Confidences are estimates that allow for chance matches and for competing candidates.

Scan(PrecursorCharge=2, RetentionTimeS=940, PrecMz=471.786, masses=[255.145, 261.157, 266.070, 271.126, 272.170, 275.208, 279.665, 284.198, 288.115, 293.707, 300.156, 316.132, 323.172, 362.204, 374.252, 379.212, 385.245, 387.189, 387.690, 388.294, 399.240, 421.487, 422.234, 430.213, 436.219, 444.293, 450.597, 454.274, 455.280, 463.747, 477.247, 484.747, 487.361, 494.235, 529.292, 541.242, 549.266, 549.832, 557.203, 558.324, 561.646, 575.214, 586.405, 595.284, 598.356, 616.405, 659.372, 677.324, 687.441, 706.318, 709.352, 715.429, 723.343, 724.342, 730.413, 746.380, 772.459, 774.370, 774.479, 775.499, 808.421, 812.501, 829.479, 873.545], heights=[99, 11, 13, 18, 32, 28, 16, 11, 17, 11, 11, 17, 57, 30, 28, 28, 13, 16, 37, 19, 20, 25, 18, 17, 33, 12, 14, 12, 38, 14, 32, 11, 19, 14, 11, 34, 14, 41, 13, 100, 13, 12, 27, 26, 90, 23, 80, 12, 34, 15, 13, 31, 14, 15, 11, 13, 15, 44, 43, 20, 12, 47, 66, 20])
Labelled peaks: 261.157 y3 | 279.665 y6(2+) | 284.198 b3 | 362.204 y4 | 385.245 b4 | 558.324 y6 | 659.372 y7 | 772.459 y8 | 829.479 y9
Leading candidate: LGITPVTGGK, 0.99
Modifications: none | Formula: C42H75N11O13 | Monoisotopic mass: 941.5546 Da | Share of listed intensity explained: 20% | Precursor neutral mass: 941.557 Da
Probably mixed in: M[Oxidation]APPQVSAEVLKK, charge 3, m/z 471.93; its peaks: 275.208 y2 | 316.132 b3 | 388.294 y3 | 487.361 y4 | 541.242 b5 | 616.405 y5 | 687.441 y6 | 873.545 y8

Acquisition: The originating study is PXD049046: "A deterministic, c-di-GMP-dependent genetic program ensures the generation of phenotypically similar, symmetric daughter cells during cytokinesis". The sample originates from Myxococcus xanthus. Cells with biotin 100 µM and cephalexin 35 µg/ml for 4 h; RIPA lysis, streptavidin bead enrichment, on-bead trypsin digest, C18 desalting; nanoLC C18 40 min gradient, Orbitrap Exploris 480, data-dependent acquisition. Proteins were digested with trypsin. The measurements used Orbitrap Exploris 480 as the mass spectrometer and HCD for fragmentation.